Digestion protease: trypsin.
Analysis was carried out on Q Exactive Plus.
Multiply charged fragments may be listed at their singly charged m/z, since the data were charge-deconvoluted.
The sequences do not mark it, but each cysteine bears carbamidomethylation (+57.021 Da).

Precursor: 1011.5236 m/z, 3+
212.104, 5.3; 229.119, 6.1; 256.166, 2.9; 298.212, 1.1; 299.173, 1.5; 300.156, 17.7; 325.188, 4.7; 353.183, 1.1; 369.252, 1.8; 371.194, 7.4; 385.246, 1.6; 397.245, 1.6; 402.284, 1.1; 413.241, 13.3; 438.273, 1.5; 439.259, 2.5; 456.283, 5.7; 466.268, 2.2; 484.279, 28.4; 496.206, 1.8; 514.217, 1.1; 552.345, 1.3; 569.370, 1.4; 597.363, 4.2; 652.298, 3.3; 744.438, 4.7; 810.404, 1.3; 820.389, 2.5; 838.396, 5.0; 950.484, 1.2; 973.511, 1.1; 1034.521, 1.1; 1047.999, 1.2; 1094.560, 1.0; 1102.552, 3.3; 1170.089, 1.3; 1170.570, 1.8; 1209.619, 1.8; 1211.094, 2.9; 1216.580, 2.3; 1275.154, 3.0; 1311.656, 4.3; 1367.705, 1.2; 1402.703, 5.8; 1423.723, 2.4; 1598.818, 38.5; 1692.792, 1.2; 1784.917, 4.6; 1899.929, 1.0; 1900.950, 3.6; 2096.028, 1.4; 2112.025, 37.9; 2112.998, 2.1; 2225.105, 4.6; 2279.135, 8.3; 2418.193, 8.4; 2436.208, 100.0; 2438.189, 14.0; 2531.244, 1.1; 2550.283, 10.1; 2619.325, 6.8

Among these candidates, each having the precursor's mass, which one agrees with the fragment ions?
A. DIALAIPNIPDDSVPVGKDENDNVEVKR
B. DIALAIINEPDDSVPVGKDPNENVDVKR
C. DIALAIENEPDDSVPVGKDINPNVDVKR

A (DIALAIPNIPDDSVPVGKDENDNVEVKR). In terms of matched b and y ions, the counts are 18 for A, 10 for B and 9 for C.

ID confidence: high
Annotated peaks:
- 402.28: y3
- 744.44: y6
- 973.51: y8
- 1102.55: y9
- 1402.70: y12
- 1598.82: y14
- 1784.92: y16
- 950.48: y17^2
- 2112.03: y19
- 2225.11: y20
- 1170.09: y21^2
- 2436.21: y22
- 1275.15: y23^2
- 229.12: b2
- 300.16: b3
- 413.24: b4
- 484.28: b5
- 597.36: b6
- 1048.00: y19-NH3^2
- 2418.19: y22-H2O
- 466.27: b5-H2O
- 385.25: a4
- 456.28: a5
- 569.37: a6
- 212.10: PN internal
- 256.17: ALA internal
- 298.21: IAL internal
- 325.19: IPN internal
- 369.25: IALA internal
- 438.27: IPNI internal
- 514.22: PDDSV internal
- 652.30: PNIPDD internal